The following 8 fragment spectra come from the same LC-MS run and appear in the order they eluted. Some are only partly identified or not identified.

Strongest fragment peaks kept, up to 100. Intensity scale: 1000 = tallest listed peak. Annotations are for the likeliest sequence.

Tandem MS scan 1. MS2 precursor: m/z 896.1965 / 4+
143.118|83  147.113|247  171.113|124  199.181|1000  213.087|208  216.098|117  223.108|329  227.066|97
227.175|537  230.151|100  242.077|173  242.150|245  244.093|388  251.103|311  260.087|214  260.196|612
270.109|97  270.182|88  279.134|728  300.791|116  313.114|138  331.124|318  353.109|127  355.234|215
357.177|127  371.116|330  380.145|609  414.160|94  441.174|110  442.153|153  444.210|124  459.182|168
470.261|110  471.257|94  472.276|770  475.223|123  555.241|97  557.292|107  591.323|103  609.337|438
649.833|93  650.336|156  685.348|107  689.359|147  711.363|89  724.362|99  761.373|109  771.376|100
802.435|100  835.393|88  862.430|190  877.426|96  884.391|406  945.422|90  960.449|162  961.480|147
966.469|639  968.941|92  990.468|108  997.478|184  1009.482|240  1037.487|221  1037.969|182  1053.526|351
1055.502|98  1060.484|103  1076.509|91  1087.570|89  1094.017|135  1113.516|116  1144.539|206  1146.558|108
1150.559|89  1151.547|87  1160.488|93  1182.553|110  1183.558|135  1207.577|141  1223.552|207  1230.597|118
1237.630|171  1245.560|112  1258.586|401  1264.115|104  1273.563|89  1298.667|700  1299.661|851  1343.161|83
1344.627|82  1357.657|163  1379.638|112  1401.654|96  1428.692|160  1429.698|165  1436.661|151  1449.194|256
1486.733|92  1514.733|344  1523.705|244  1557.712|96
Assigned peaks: y1 +K at 147.113, y2 +I at 260.196, y4 +PD at 472.276, y5 +H at 609.337, y6 +D at 724.362, y7 +C[Carbamidomethyl] at 884.391, y8 +I at 997.478, y9 +F at 1144.539, y10 +N at 1258.586, y11 +V at 1357.657, y12 +A at 1428.692, y16++ at 968.941, y17++ +H at 1037.487, y18++ +I at 1094.017, y19++ +I at 1150.559, y20++ +N at 1207.577, y21++ +L at 1264.115, y23++ +GT at 1343.161, y25++ +PD at 1449.194, y25+++ at 966.469, y29+++ at 1076.509, b2 +LL at 227.175, b3 +Q at 355.234, b4 +D at 470.261, b5 +S at 557.292, b7 +GA at 685.348, b11 at 1055.502, b24+++ at 862.430, b26++ +IC[Carbamidomethyl] at 1429.698, y5-H2O at 591.323, y16-NH3++ at 960.449, b12-NH3 at 1151.547, a2 at 199.181, internal AV-CO at 143.118, internal AV at 171.113, internal PD at 213.087, internal SGA at 216.098, internal DSG-H2O at 242.077, internal LQ at 242.150, internal QD at 244.093, internal DSG at 260.087, internal PDG at 270.109, internal QDS-H2O at 313.114, internal QDS at 331.124, internal LQD at 357.177, internal LQDS at 444.210
Match: LLQDSGAPDGTLNIIHGQH[Carbamidomethyl]EAVNFIC[Carbamidomethyl]DHPDIK
Posterior probability: 55%
Not ruled out: LLQDSGAPDGTLNIIH[Carbamidomethyl]GQHEAVNFIC[Carbamidomethyl]DHPDIK, 15%; anything else, 30%
The site of the modification is ambiguous.

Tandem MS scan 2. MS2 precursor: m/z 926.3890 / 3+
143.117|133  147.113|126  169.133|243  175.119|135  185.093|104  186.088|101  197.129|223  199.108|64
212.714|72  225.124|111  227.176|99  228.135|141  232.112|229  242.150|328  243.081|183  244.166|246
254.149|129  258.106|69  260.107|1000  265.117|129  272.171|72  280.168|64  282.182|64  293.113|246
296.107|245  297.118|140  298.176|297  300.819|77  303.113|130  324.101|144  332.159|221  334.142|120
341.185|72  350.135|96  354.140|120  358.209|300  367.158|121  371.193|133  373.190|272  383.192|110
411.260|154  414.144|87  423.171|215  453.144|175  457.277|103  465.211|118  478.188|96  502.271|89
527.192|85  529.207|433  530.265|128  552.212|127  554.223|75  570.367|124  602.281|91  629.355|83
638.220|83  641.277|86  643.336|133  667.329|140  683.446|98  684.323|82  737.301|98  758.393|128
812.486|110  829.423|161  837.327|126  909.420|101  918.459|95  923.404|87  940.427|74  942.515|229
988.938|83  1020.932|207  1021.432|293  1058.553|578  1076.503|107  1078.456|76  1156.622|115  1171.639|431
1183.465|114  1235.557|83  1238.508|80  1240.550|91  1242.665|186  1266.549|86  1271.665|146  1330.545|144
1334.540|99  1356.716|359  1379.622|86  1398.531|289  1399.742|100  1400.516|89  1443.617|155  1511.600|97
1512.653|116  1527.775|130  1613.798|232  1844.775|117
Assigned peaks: y2 +HM[Oxidation] at 303.113, y4 +PE at 529.207, y6 +NH[Carbamidomethyl] at 837.327, y8 +LQ at 1078.456, y9 +C[Carbamidomethyl] at 1238.508, y10 +C[Carbamidomethyl] at 1398.531, y11 +I at 1511.600, y14 +GEF at 1844.775, y16++ +PV at 1020.932, b2 +VC[Carbamidomethyl] at 260.107, b3 +Y at 423.171, b4 +E at 552.212, b6 +GQ at 737.301, b11 at 1266.549, b12 +I at 1379.622, y3-H2O at 414.144, y4-CH4SO at 465.211, y10-CH4SO at 1334.540, y16-CH4SO++ at 988.938, y21-H2O++ at 1330.545, a2 at 232.112, internal PVG at 254.149, internal GEF at 334.142, internal YEG at 350.135, internal PVGE at 383.192, internal C[Carbamidomethyl]YE at 453.144, internal PVGEF at 530.265, y16++ isotope at 1021.432
Match: VC[Carbamidomethyl]YEGQPVGEFIC[Carbamidomethyl]C[Carbamidomethyl]LQNH[Carbamidomethyl]PEHM[Oxidation]
Posterior probability: 65%
Not ruled out: VC[Carbamidomethyl]YEGQPVGEFIC[Carbamidomethyl]C[Carbamidomethyl]LQNH[Carbamidomethyl]PEH[Oxidation]M, 5%; anything else, 30%
The site of the modification is ambiguous.

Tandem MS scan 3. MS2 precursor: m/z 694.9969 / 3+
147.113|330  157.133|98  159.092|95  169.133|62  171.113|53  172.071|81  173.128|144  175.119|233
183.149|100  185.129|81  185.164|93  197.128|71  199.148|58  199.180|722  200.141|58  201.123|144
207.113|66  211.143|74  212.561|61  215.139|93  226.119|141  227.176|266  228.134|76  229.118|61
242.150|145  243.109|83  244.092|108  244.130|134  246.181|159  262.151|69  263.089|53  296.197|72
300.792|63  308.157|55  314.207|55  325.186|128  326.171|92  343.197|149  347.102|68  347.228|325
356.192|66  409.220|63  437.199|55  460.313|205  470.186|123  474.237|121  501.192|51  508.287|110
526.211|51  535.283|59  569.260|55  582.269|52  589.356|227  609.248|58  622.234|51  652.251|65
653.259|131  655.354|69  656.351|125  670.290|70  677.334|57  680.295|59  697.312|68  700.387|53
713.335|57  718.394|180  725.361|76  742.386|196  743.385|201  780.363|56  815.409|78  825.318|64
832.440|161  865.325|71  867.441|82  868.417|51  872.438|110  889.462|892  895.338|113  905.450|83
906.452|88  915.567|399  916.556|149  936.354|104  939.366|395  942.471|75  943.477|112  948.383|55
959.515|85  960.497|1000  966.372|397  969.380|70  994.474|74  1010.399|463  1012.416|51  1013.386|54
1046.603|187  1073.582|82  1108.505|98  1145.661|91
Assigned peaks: y1 +K at 147.113, y2 +V at 246.181, y3 +T at 347.228, y4 +L at 460.313, y5 +E at 589.356, y6 +E at 718.394, y7 +N at 832.440, y8 +G at 889.462, y9 +A at 960.497, y10 +L at 1073.582, b2 +LI at 227.176, b3 +S at 314.207, b7 at 825.318, b8 +N at 939.366, b9 +A at 1010.399, y6-H2O at 700.387, y7-NH3 at 815.409, y8-NH3 at 872.438, y9-NH3 at 943.477, b3-H2O at 296.197, a2 at 199.180, internal AL-CO at 157.133, internal GN at 172.071, internal IS-CO at 173.128, internal AL at 185.129, internal LT-H2O at 197.128, internal IS at 201.123, internal LT at 215.139, internal LAG at 242.150, internal AGN at 243.109, internal EN at 244.092, internal LAGN at 356.192
Match: LISLTDENALAGNEELTVK plus an iron(III) ion in place of three protons (+52.911 Da), site not determined
Posterior probability: 90%

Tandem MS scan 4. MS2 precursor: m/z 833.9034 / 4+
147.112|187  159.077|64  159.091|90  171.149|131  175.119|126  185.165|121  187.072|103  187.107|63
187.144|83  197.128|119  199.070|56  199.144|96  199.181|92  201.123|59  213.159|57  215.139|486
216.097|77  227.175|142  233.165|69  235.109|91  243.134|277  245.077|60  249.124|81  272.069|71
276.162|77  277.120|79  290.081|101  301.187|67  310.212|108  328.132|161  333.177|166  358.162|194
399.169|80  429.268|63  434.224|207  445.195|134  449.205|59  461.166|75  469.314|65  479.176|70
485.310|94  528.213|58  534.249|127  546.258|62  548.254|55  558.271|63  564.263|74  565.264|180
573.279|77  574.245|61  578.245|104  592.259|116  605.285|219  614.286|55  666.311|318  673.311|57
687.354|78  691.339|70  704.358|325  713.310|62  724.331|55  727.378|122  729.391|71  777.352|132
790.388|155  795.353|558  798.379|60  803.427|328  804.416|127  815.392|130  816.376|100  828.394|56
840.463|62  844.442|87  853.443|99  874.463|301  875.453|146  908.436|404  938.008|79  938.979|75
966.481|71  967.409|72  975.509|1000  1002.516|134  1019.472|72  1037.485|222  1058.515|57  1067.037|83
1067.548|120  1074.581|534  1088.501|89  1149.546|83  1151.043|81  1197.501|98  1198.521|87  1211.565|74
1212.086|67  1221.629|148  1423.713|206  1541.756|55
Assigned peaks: y1 +K at 147.112, y3 +GE at 333.177, y4 +T at 434.224, y5 +M at 565.264, y6 +T at 666.311, y7 +E at 795.353, y8 +L at 908.436, y9 +E at 1037.485, y10 +C[Carbamidomethyl] at 1197.501, b2 +LT at 215.139, b4 +IT at 429.268, b13++ at 729.391, b15++ +FT at 853.443, b19++ at 1067.548, b21++ +C[Carbamidomethyl]E at 1212.086, y7-H2O at 777.352, y9-H2O at 1019.472, b2-H2O at 197.128, b3-H2O at 310.212, b15-H2O++ at 844.442, a2 at 187.144
Match: LTITYGSKVIHN[Deamidated]EFTLGEEC[Carbamidomethyl]ELETMTGEK via the M+2 peak
Posterior probability: 55%
Not ruled out: LTITYGSKVIHNEFTLGEEC[Carbamidomethyl]ELETMTGEK via the M+3 peak, 35%
The extra dalton could be deamidation or an isotope peak.

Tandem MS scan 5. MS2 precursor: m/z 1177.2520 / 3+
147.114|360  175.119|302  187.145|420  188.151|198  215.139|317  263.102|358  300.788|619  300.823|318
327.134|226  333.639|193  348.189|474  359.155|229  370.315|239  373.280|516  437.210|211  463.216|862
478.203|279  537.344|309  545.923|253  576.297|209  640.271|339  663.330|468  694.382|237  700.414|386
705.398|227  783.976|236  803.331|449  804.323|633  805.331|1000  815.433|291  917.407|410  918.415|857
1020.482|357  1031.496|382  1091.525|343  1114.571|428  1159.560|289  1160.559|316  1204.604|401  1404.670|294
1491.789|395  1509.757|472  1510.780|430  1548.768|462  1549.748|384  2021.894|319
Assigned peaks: y1 +K at 147.114, y4 +GSG at 348.189, y5 +N[Deamidated] at 463.216, y6 +L at 576.297, y7 +S at 663.330, y10 +EEV at 1020.482, y11 +A at 1091.525, y12 +L at 1204.604, y14 +AE at 1404.670, y16 +GS at 1548.768, b2 +TI at 215.139, b14-H2O at 1491.789, a2 at 187.145
Match: TIGTKPVAHIDQFTPDM[Oxidation]LGSAELAEEVSLN[Deamidated]GSGK
Posterior probability: 85%
Not ruled out: anything else, 15%

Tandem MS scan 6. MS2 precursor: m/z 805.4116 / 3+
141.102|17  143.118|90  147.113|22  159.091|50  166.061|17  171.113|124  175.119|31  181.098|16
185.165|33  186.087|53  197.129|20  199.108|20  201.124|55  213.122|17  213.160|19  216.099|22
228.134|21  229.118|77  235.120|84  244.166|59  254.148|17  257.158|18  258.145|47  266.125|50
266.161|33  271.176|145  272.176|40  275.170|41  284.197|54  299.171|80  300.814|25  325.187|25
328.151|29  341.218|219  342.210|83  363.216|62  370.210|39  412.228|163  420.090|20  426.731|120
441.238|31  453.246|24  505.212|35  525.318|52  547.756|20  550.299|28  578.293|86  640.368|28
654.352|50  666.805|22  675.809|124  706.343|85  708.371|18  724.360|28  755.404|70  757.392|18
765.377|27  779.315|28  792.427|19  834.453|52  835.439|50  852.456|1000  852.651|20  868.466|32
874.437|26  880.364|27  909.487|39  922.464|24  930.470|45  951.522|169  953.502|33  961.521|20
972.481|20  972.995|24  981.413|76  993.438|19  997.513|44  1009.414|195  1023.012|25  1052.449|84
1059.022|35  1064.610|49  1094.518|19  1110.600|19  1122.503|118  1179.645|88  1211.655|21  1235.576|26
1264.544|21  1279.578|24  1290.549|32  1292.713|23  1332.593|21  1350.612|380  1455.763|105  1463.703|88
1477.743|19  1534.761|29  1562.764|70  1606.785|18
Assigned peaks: y1 +K at 147.113, y2 +Q at 275.170, y3 +H at 412.228, y4 +I at 525.318, y5 +E at 654.352, y6 +T at 755.404, y7 +P at 852.456, y7++ at 426.731, y8 +V at 951.522, y9 +I at 1064.610, y10 +D at 1179.645, y11 +L at 1292.713, y17++ at 972.481, y18++ +T at 1023.012, b3 +AGG at 186.087, b4 +L at 299.171, b5 +A at 370.210, b11 at 1009.414, b12 +I at 1122.503, b13 +L at 1235.576, b14 +D at 1350.612, b15 +I at 1463.703, b16 +V at 1562.764, y2-H2O at 257.158, y2-NH3 at 258.145, y7-H2O at 834.453, y7-NH3 at 835.439, b6-H2O at 453.246, b14-H2O at 1332.593, a4 at 271.176, a16 at 1534.761, internal GL-CO at 143.118, internal GL at 171.113, internal PT-H2O at 181.098, internal IV-CO at 185.165, internal VP at 197.129, internal PT at 199.108, internal DI-CO at 201.124, internal IV at 213.160, internal GGL at 228.134, internal DI at 229.118, internal HQ at 266.125, internal PTE at 328.151, internal PTEIH at 578.293
Match: AGGLATTGNEDILDIVPTEIHQK with a sodium ion in place of a proton (+21.982 Da); the site is not settled
Posterior probability: 90%

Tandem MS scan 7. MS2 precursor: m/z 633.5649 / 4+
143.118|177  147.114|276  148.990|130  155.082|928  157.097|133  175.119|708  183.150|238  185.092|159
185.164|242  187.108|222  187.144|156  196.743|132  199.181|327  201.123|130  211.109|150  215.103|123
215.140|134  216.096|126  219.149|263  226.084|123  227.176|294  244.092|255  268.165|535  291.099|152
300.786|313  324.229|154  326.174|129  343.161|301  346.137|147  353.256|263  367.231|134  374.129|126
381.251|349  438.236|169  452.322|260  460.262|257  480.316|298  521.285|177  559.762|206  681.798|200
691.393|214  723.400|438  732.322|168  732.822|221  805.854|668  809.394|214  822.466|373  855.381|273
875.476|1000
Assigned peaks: y1 +R at 175.119, y3 +RE at 460.262, y8++ at 559.762, y10++ +DE at 681.798, y11++ +T at 732.322, y12++ +F at 805.854, y13++ +V at 855.381, b2 +GP at 155.082, b3 +L at 268.165, b4 +L at 381.251, b5 +V at 480.316, b7 +QD at 723.400, b8 +V at 822.466, a4 at 353.256, a5 at 452.322, internal DV-CO at 187.108, internal LL-CO at 199.181, internal DV at 215.103, internal QD-CO at 216.096, internal LL at 227.176, internal QD at 244.092, internal PLL at 324.229, internal VQD at 343.161, y11++ isotope at 732.822
Match: GPLLVQDVVFTDEMAH[Carbamidomethyl]FDRER
Posterior probability: 65%
Not ruled out: anything else, 35%

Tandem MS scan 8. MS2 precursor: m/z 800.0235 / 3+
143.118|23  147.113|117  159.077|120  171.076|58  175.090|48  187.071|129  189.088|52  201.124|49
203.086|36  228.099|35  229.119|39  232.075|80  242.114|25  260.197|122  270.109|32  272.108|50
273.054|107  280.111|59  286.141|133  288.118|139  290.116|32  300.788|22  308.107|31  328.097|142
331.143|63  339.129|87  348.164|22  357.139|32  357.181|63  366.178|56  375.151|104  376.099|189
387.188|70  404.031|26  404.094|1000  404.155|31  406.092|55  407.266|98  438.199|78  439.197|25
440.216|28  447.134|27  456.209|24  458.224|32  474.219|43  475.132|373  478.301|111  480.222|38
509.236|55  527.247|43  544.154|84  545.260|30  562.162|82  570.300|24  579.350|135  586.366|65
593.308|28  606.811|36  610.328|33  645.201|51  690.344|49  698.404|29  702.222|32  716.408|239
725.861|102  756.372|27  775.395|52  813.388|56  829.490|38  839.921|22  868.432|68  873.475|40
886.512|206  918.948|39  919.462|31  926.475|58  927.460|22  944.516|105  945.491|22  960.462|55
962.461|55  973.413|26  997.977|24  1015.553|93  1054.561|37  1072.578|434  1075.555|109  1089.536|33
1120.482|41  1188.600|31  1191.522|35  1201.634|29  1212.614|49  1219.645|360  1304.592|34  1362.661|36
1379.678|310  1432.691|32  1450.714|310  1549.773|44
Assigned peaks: y1 +K at 147.113, y2 +L at 260.197, y3 +F at 407.266, y4 +A at 478.301, y5 +T at 579.350, y6 +H at 716.408, y7 +I at 829.490, y8 +G at 886.512, y9 +E at 1015.553, y10 +G at 1072.578, y11 +F at 1219.645, y11++ at 610.328, y12 +C[Carbamidomethyl] at 1379.678, y12++ at 690.344, y13 +A at 1450.714, y13++ at 725.861, y14 +V at 1549.773, y14++ at 775.395, y15++ +E at 839.921, y16++ +G at 868.432, y17++ +T at 918.948, y18++ +S at 962.461, y19++ +A at 997.977, b2 +C[Pyro-carbamidomethyl]E at 273.054, b3 +M at 404.094, b4 +A at 475.132, b5 +S at 562.162, y6-H2O at 698.404, y10-H2O at 1054.561, y11-H2O at 1201.634, y12-NH3 at 1362.661, y13-H2O at 1432.691, b5-H2O at 544.154, b6-H2O at 645.201, b7-H2O at 702.222, a3 at 376.099, a4 at 447.134, internal AS at 159.077, internal ST-H2O at 171.076, internal MA-CO at 175.090, internal GE at 187.071, internal ST at 189.088, internal EV-CO at 201.124, internal MA at 203.086, internal EV at 229.119, internal AC[Carbamidomethyl] at 232.075, internal TGE-H2O at 270.109, internal MAS-H2O at 272.108, internal C[Carbamidomethyl]F-CO at 280.111, internal GEV at 286.141, internal TGE at 288.118, internal MAS at 290.116, internal C[Carbamidomethyl]F at 308.107, internal VAC[Carbamidomethyl] at 331.143, internal STGE at 375.151, internal TGEV at 387.188
Match: C[Pyro-carbamidomethyl]EMASTGEVAC[Carbamidomethyl]FGEGIHTAFLK
Posterior probability: 75%
Not ruled out: anything else, 25%

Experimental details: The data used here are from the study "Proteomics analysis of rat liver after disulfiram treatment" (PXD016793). Organism of origin: Rattus norvegicus. The sample: strain: Sprague-Dawley; material: liver; treatment: none (standard diet alone); dose: 0 mg/kg body weight; medium: standard diet; time: 12 weeks. The protease used was trypsin. Instrument and fragmentation method: Q Exactive, HCD.